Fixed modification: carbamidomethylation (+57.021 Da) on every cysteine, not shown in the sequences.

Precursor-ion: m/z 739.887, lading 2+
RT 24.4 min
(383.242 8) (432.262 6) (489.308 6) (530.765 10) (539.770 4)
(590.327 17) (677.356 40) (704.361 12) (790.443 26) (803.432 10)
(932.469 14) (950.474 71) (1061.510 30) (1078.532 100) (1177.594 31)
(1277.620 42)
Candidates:
1. VTTVQCLSGTGSLR 99%
Theoretical neutral mass: 1477.7559 Da | Cleavages seen: 6 of 13 | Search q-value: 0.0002 | Observed mass: 1477.759 Da | Order not fixed by the main ion series: V1-T3, G9-R14
Peak assignments: 530.765 = y10-H2O 2+; 539.770 = y10 2+; 590.327 = y6; 677.356 = y7; 790.443 = y8; 932.469 = y9-H2O; 950.474 = y9; 1061.510 = y10-NH3; 1078.532 = y10; 1177.594 = y11

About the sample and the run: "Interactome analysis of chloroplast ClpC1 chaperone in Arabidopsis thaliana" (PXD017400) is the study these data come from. Species sampled: Arabidopsis thaliana. Sample conditions: material: rosette leaf, StrepTactin affinity eluate. Protein digestion was performed with trypsin. What were the spectra measured on? Q Exactive.